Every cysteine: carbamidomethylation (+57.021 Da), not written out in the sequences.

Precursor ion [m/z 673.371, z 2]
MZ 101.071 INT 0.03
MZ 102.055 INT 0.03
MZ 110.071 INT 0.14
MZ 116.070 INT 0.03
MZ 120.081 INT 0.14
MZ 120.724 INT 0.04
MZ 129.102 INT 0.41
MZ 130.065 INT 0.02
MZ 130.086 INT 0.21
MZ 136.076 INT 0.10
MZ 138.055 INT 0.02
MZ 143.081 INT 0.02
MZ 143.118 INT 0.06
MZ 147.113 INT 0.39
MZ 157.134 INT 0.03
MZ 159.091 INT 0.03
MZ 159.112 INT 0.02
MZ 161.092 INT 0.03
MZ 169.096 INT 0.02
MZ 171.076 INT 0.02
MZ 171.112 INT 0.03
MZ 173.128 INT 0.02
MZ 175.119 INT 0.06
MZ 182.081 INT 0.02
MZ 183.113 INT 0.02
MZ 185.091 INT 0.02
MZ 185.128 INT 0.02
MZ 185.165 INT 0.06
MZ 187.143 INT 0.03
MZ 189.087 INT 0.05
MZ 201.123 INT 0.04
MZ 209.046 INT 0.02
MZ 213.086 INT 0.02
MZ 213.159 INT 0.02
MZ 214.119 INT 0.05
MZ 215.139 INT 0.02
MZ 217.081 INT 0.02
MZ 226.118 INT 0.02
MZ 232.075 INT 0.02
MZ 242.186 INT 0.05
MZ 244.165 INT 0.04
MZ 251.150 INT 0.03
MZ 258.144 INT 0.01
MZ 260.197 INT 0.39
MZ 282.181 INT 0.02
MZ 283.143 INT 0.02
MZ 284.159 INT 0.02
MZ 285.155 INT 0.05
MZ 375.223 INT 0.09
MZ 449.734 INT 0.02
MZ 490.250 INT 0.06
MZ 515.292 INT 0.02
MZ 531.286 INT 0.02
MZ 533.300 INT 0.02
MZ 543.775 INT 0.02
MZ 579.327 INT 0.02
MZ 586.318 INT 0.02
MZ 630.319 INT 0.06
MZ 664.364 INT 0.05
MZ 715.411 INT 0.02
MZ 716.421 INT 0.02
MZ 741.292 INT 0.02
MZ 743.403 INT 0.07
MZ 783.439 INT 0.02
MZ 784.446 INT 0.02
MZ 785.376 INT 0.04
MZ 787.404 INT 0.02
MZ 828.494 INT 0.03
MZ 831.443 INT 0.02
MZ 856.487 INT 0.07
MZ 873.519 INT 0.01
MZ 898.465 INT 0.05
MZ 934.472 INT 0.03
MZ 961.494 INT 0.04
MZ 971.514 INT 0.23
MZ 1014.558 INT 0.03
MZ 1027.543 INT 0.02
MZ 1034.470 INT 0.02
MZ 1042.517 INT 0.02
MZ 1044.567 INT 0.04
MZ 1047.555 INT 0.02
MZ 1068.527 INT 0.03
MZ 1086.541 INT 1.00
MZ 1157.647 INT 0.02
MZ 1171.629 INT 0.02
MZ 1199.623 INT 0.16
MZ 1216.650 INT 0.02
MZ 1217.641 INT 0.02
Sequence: STIGRDLIDDLK (very high, 99%)
Elemental formula: C57H100N16O21; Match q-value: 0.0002; Protein match: Annexin A4 (ANXA4, P09525); Location: 58-69
Fragment annotation:
  147.11 y1
  260.20 y2
  375.22 y3
  490.25 y4
  716.42 y6
  831.44 y7
  1044.57 y9
  1157.65 y10
  579.33 y10^2+
  189.09 b2
  515.29 b5
  630.32 b6
  743.40 b7
  856.49 b8
  971.51 b9
  1086.54 b10
  543.78 b10^2+
  1199.62 b11
  129.10 y1-H2O
  130.09 y1-NH3
  242.19 y2-H2O
  1027.54 y9-NH3
  171.08 b2-H2O
  284.16 b3-H2O
  1068.53 b10-H2O
  161.09 a2
  715.41 a7
  828.49 a8
  1171.63 a11
  664.36 p-H2O^2+
  143.12 internal-IG-CO
  171.11 internal-IG
  187.14 internal-TI-CO
  215.14 internal-TI

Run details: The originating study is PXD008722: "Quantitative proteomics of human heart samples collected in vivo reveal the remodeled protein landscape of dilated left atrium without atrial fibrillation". Taxon: Homo sapiens. Sample details: material: right atrium biopsy; clinical group: mitral valve regurgitation; fraction: 5. The protein sample was treated with trypsin for digestion. MS/MS on Q Exactive, fragmentation by HCD.